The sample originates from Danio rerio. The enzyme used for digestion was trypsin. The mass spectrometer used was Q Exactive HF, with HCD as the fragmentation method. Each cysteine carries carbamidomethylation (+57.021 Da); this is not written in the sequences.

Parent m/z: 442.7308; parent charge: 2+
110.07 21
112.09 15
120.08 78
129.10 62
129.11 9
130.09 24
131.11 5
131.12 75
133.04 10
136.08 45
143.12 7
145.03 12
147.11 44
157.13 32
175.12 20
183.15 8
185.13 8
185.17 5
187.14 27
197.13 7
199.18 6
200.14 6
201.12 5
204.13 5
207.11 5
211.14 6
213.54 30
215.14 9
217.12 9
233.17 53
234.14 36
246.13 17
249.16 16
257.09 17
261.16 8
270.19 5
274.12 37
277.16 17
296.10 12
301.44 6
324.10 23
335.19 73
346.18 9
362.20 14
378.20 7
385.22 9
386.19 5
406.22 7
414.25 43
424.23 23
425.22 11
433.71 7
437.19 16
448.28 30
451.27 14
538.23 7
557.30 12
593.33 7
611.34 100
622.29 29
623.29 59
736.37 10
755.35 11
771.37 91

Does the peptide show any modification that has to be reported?
The answer is no.

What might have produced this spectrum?
LCYITSK, probability 99%

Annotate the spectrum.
{"y1": 147.11, "y2": 234.14, "y3": 335.19, "y4": 448.28, "y5": 611.34, "y6": 771.37, "y6^2+": 386.19, "b2": 274.12, "b3": 437.19, "y1-H2O": 129.10, "y1-NH3": 130.09, "y2-NH3": 217.12, "y5-H2O": 593.33, "a2": 246.13, "internal YIT": 378.20, "internal CYIT": 538.23, "imm. C(cam)": 133.04, "imm. Y": 136.08}

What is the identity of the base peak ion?
m/z 611.34 is due to y5, that is, the last 5 residues (YITSK), charge 1+.

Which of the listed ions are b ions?
b2 and b3.

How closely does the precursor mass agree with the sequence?
A theoretical m/z of 442.7309 puts the error at -0.3 ppm.

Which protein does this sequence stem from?
Uncharacterized protein isoform X1 (neu3.4, A0AC58IA72), residues 161 to 167 (other genes whose proteins hold it: 2).